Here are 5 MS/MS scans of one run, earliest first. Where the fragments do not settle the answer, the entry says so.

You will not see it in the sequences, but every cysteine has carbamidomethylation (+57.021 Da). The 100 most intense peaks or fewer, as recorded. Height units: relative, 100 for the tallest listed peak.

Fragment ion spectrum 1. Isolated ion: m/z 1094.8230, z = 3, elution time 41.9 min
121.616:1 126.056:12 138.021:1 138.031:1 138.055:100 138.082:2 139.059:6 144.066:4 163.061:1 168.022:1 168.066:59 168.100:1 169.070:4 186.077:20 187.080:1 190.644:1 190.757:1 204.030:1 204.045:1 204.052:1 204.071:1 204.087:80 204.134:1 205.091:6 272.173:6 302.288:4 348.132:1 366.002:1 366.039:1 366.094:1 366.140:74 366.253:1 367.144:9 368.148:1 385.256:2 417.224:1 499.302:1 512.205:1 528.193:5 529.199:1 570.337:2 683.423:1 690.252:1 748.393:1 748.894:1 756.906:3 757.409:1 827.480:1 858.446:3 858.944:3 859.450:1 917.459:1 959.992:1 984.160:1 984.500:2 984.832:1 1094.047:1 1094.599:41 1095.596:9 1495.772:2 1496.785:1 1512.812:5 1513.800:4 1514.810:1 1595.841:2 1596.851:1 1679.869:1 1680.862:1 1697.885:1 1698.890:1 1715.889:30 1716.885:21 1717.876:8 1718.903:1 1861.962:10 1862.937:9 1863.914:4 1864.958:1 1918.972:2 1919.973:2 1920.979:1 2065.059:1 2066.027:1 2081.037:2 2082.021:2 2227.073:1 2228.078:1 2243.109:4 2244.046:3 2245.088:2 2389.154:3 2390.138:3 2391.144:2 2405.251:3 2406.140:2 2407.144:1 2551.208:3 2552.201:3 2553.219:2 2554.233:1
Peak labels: HexNAc fragment oxonium = 138.055, HexNAc fragment oxonium isotope = 139.059, HexNAc fragment oxonium = 144.066, HexNAc-2H2O oxonium = 168.066, HexNAc-2H2O oxonium isotope = 169.070, HexNAc-H2O oxonium = 186.077, HexNAc-H2O oxonium isotope = 187.080, HexNAc oxonium = 204.087, HexNAc oxonium isotope = 205.091, y2 = 272.173, HexHexNAc oxonium = 366.140, HexHexNAc oxonium isotope = 367.144, HexHexNAc oxonium 2nd isotope = 368.148, y3 = 385.256, y4 = 499.302, HexHexNAcFuc oxonium = 512.205, Hex2HexNAc oxonium = 528.193, Hex2HexNAc oxonium isotope = 529.199, y5 = 570.337, Y0++ = 756.906, Y0++ isotope = 757.409, y8 = 827.480, Y1++ = 858.446, Y1++ isotope = 858.944, Y1++ 2nd isotope = 859.450, Y0 = 1512.812, Y1 = 1715.889, Y1 isotope = 1716.885, Y1 2nd isotope = 1717.876, Y1+Fuc = 1861.962, Y2 = 1918.972, Y2 isotope = 1919.973, Y2 2nd isotope = 1920.979, Y3 = 2081.037
Proposed peptides:
* ITDIEN(HexNAc4Hex5Fuc1)GSLANIPR at M+1 [0.90]

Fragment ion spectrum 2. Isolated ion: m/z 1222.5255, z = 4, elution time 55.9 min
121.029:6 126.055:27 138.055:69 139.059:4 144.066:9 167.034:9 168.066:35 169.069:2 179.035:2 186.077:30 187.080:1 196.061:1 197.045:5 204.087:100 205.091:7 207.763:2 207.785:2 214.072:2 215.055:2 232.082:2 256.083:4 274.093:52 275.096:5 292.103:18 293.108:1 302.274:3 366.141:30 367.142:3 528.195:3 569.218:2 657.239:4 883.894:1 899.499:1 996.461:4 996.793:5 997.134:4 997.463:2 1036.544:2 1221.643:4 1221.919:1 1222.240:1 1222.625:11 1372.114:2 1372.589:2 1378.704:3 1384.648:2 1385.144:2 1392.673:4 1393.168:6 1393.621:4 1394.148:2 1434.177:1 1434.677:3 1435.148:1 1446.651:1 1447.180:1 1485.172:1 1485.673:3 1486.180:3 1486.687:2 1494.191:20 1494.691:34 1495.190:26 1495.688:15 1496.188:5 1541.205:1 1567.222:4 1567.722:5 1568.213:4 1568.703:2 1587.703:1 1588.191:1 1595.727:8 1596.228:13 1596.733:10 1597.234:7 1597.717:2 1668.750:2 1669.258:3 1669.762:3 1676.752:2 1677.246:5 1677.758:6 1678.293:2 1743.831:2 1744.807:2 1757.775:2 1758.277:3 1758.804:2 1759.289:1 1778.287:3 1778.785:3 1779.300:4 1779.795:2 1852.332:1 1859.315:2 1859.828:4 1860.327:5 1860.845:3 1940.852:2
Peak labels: none
Proposed peptides: no confident match

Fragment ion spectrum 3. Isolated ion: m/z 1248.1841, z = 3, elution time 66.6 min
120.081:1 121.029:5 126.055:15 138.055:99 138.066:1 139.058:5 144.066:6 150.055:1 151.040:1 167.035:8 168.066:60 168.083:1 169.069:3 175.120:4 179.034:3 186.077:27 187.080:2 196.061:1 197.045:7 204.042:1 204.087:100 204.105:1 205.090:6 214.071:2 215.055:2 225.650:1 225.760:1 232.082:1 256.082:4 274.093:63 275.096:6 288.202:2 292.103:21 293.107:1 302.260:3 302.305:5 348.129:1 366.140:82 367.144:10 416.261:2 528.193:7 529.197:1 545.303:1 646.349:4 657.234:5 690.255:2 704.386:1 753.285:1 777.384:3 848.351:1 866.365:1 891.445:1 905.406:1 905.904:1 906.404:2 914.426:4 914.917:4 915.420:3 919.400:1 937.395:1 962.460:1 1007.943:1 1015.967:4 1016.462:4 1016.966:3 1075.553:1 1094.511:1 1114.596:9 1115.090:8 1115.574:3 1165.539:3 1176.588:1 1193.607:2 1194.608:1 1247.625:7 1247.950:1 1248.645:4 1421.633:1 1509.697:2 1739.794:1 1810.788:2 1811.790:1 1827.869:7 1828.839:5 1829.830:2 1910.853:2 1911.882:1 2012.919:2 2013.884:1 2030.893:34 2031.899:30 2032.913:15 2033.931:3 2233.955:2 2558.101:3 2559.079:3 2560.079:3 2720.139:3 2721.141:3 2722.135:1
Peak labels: immonium F = 120.081, HexNAc fragment oxonium = 138.055, HexNAc fragment oxonium isotope = 139.058, HexNAc fragment oxonium = 144.066, HexNAc-2H2O oxonium = 168.066, HexNAc-2H2O oxonium isotope = 169.069, y1 = 175.120, HexNAc-H2O oxonium = 186.077, HexNAc-H2O oxonium isotope = 187.080, HexNAc oxonium = 204.087, HexNAc oxonium isotope = 205.090, NeuAc-H2O oxonium = 274.093, NeuAc-H2O oxonium isotope = 275.096, y2 = 288.202, NeuAc oxonium = 292.103, NeuAc oxonium isotope = 293.107, HexHexNAc oxonium = 366.140, HexHexNAc oxonium isotope = 367.144, y3 = 416.261, Hex2HexNAc oxonium = 528.193, Hex2HexNAc oxonium isotope = 529.197, y4 = 545.303, y5 = 646.349, HexHexNAcNeuAc oxonium = 657.234, y6 = 777.384, y7 = 891.445, Y0++ = 914.426, y8 = 962.460, Y1++ = 1015.967, Y1++ isotope = 1016.462, Y1++ 2nd isotope = 1016.966, Y0 = 1827.869, Y1 = 2030.893, Y1 isotope = 2031.899, Y1 2nd isotope = 2032.913, Y1 3rd isotope = 2033.931, Y2 = 2233.955, Y4 = 2558.101, Y5 = 2720.139, Y5 isotope = 2721.141, Y5 2nd isotope = 2722.135
Proposed peptides:
* GTFTDCALAN(HexNAc4Hex5NeuAc1)MTEQIR at M+1 [0.90]

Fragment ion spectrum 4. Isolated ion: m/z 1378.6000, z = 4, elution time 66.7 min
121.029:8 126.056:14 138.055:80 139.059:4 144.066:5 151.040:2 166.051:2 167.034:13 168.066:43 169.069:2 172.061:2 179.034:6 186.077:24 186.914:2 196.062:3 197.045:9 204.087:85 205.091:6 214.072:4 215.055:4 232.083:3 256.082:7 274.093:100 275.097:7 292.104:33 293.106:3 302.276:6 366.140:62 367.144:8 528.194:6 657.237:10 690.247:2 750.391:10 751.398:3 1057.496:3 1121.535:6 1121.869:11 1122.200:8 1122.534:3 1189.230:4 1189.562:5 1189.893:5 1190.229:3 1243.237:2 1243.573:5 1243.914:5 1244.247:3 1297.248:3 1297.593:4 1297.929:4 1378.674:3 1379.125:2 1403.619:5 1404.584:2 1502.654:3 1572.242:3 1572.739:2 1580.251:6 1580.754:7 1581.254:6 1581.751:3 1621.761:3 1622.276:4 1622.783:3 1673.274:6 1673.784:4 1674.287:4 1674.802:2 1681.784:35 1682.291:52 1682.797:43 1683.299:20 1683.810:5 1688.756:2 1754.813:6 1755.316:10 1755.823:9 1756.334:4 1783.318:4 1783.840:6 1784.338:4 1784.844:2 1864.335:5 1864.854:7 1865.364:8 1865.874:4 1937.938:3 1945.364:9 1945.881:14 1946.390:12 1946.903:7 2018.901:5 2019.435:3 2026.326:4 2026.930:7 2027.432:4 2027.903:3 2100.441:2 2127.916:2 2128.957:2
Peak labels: none
Proposed peptides: unassigned

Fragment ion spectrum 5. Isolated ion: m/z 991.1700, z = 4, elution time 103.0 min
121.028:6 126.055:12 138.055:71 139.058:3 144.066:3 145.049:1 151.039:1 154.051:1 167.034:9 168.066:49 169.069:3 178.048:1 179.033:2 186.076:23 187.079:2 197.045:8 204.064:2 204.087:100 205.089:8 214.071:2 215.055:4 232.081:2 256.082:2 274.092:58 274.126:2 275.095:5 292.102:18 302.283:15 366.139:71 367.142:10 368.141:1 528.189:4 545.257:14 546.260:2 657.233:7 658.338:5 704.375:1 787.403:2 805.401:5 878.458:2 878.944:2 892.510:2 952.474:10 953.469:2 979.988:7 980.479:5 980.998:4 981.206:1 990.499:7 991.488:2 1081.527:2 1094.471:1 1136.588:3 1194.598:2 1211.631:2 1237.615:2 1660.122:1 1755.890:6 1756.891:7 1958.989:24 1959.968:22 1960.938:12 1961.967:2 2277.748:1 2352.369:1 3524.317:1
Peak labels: HexNAc fragment oxonium = 138.055, HexNAc fragment oxonium isotope = 139.058, HexNAc fragment oxonium = 144.066, HexNAc-2H2O oxonium = 168.066, HexNAc-2H2O oxonium isotope = 169.069, HexNAc-H2O oxonium = 186.076, HexNAc-H2O oxonium isotope = 187.079, HexNAc oxonium = 204.087, HexNAc oxonium isotope = 205.089, NeuAc-H2O oxonium = 274.092, NeuAc-H2O oxonium isotope = 275.095, NeuAc oxonium = 292.102, HexHexNAc oxonium = 366.139, HexHexNAc oxonium isotope = 367.142, HexHexNAc oxonium 2nd isotope = 368.141, Hex2HexNAc oxonium = 528.189, y5 = 545.257, y5 isotope = 546.260, HexHexNAcNeuAc oxonium = 657.233, y6 = 658.338, b8-NH3 = 787.403, y7 = 805.401, Y0++ = 878.458, y8 = 952.474, Y1++ = 979.988, b10-NH3 = 1081.527, y10 = 1136.588, b11-NH3 = 1194.598, b11 = 1211.631, Y0 = 1755.890, Y0 isotope = 1756.891, Y1 = 1958.989
Proposed peptides:
* YLGN(HexNAc4Hex5NeuAc2)ATAIFFLPDEGK at M+1 [0.90]

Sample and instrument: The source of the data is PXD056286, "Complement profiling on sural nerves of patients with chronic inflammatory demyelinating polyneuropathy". The biological material was derived from Homo sapiens. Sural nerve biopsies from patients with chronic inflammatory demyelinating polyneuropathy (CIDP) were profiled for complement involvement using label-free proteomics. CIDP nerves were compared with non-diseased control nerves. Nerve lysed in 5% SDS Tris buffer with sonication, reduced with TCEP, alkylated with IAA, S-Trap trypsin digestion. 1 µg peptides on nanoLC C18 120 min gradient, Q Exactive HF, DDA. Proteins were digested with trypsin. Spectra were acquired by HCD fragmentation; the instrument was Q Exactive HF.